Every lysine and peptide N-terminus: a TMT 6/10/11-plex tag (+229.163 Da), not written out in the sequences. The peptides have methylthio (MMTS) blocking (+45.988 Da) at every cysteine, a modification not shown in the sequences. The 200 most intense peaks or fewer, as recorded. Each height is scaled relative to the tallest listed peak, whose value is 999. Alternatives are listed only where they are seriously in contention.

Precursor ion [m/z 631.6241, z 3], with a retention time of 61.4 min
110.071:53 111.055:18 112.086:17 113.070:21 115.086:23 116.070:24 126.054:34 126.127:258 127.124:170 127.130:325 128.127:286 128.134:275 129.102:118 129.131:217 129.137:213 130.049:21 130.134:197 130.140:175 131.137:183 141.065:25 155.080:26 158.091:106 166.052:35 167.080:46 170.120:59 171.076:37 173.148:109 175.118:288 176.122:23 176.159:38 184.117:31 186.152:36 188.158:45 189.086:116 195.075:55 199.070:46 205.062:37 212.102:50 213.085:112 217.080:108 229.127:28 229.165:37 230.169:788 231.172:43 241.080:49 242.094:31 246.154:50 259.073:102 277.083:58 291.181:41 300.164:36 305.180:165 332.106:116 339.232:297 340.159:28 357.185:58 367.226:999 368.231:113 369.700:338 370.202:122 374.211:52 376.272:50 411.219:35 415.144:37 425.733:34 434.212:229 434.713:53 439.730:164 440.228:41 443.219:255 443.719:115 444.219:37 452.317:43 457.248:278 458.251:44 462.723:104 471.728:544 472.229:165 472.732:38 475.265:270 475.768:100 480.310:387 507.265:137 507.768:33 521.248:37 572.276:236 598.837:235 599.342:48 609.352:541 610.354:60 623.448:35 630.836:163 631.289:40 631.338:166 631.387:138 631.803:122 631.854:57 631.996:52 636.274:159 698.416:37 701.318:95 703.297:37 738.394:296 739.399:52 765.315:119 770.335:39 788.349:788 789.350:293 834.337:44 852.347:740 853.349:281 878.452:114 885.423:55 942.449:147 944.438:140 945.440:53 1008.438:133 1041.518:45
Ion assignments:
110.071 → imm(H)
112.086 → imm(R-NH3)
126.127 → reporter ion
127.124 → reporter ion
127.130 → reporter ion
128.127 → reporter ion
128.134 → reporter ion
129.131 → reporter ion
129.137 → reporter ion
130.134 → reporter ion
130.140 → reporter ion
131.137 → reporter ion
158.091 → y1-NH3
175.118 → y1
176.122 → y1 iso1
184.117 → b1 2+
189.086 → int(SE-CO)
199.070 → int(SE-H2O)
205.062 → int(M[Oxidation]G)
217.080 → int(SE)
229.127 → y2-NH3
230.169 → intact tag
231.172 → intact tag iso1
246.154 → y2
259.073 → int(EM[Oxidation]-H2O)
277.083 → int(EM[Oxidation])
305.180 → b3 2+
332.106 → int(SED)
339.232 → a1
357.185 → y3-NH3
367.226 → b1
368.231 → b1 iso1
369.700 → b4 2+
370.202 → b4 2+ iso1
374.211 → y3
434.212 → b5-H2O 2+
434.713 → b5-H2O 2+ iso1
443.219 → b5 2+
443.719 → b5 2+ iso1
444.219 → b5 2+ iso2
452.317 → a2
457.248 → y4-CH4SO
458.251 → y4-CH4SO iso1
462.723 → b6-H2O 2+
471.728 → b6 2+
472.229 → b6 2+ iso1
472.732 → b6 2+ iso2
480.310 → b2
521.248 → y4
572.276 → y5-CH4SO
609.352 → b3
610.354 → b3 iso1
636.274 → y5
701.318 → y6-CH4SO
738.394 → b4
739.399 → b4 iso1
765.315 → y6
788.349 → y7-CH4SO
789.350 → y7-CH4SO iso1
834.337 → y7-H2O
852.347 → y7
853.349 → y7 iso1
878.452 → b6-CH4SO
885.423 → b5
942.449 → b6
944.438 → y9-CH4SO
945.440 → y9-CH4SO iso1
1008.438 → y9
1041.518 → b7
Proposed sequence: HLEEM[Oxidation]GVSEDM[Oxidation]QAR
Certainty: 0.99
Also possible: n/a
Modified residues: oxidation on M5 and oxidation on M11
Calculated mass: 1891.8607 Da
Matched intensity: 80%
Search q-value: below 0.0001
Observed mass: 1891.850 Da
Order not shown by the fragments: none

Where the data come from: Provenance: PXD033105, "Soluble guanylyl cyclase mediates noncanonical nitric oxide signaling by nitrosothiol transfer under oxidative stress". Species in the dataset: Mus musculus and Rattus norvegicus. The sample was digested using trypsin. Instrument of acquisition: Q Exactive HF.